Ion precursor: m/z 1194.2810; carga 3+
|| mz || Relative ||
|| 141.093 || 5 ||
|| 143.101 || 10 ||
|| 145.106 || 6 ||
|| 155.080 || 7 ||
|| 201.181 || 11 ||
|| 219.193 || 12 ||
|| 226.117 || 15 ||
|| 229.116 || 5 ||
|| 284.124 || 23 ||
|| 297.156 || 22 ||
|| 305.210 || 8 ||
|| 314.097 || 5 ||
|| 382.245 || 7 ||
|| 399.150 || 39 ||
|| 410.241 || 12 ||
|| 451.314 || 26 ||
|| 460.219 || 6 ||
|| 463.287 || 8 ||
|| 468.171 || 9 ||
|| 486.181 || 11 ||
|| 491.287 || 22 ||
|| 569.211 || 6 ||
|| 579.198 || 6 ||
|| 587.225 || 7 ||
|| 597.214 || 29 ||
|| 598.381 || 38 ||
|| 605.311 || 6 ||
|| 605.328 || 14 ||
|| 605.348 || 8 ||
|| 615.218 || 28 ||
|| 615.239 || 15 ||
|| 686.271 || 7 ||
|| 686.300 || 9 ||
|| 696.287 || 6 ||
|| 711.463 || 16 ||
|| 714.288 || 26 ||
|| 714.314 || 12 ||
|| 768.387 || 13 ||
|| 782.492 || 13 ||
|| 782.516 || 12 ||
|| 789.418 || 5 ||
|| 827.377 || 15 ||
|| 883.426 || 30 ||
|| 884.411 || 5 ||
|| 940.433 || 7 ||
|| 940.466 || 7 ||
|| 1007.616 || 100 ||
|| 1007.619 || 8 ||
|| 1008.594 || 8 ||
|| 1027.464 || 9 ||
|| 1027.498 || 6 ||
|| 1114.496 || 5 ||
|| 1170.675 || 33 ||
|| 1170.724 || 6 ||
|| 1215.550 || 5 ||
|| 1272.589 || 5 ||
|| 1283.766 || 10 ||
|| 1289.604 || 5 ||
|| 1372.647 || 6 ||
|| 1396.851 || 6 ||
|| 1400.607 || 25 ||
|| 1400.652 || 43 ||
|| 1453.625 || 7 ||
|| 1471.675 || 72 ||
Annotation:
mz,ion
1471.675,b11
1400.652,b10
399.150,int(PGED)
598.381,y2
1170.675,y7
883.426,b4
615.218,int(PGEDSE)
451.314,y1
284.124,int(PGE)
491.287,b1
297.156,int(QAP)
711.463,y3
226.117,int(APG)
605.328,b2
768.387,b3
782.516,y4
486.181,int(PGEDS)
1283.766,y8
1027.464,b6
1007.619,y6
463.287,a1
305.210,tag ion
940.433,b5
1396.851,y9
460.219,int(YPQA)
1114.496,b7
1215.550,b8
1272.589,b9
Suggested sequence: [+304.2054]-WNYDGSSTGQAPGEDSEVILYPQAIFK[+304.2054]
Estimated confidence: 99%
Close rivals: nothing close
Modifications: an iTRAQ 8-plex tag on the N-terminus and an iTRAQ 8-plex tag on K27; Formula: C148[13C]14H242N38[15N]2O51; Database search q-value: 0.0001; Precursor neutral mass: 3579.821 Da; Residues whose order the peaks leave open: P12-V18, P22-Q23

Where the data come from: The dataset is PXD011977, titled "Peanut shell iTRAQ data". The sample was obtained from Arachis hypogaea. Sample details: run type: fraction series; material: shell; extract: high-pH reversed-phase peptide fraction; itraq channels: mixed treatment conditions. Cleaved with trypsin. Analysis was carried out on TripleTOF 5600.